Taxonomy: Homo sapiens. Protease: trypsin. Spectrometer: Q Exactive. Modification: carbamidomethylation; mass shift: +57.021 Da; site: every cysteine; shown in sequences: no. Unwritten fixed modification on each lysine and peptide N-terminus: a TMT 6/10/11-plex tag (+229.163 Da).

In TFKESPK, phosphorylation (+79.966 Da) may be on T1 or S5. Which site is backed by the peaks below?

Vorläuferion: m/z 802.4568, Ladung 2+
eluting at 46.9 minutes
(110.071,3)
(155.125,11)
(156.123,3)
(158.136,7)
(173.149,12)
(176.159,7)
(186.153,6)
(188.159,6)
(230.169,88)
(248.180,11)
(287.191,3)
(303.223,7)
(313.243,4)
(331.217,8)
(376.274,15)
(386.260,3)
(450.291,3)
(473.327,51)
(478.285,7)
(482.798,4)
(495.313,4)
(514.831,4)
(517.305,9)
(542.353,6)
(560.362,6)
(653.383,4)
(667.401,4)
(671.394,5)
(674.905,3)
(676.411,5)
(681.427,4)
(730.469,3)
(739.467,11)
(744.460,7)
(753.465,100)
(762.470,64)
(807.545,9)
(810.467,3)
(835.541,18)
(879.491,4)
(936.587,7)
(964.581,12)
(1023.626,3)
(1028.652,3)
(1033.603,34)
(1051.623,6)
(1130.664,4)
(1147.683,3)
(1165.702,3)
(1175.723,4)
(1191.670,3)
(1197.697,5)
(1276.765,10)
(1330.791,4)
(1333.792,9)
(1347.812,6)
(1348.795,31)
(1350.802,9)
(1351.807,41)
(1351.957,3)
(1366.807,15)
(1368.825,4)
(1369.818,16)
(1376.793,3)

S5 bears the modification, and the peptide is TFKES[Phospho]PK. A modification at S5 accounts for b1 at 331.217, b3 at 835.541 and b4 at 964.581, whereas one at T1 does not.

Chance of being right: 0.99
Ion assignments:
230.169	whole tag
303.223	a1
331.217	b1
376.274	y1
450.291	a2
473.327	y2
478.285	b2
482.798	b4²⁺
514.831	y5-H3PO4²⁺
517.305	b5-H3PO4²⁺
542.353	y3-H3PO4
671.394	y4-H3PO4
753.465	precursor-H3PO4²⁺
807.545	a3
835.541	b3
936.587	a4
964.581	b4
1028.652	y5-H3PO4
1033.603	b5-H3PO4
1130.664	b6-H3PO4
1175.723	y6-H3PO4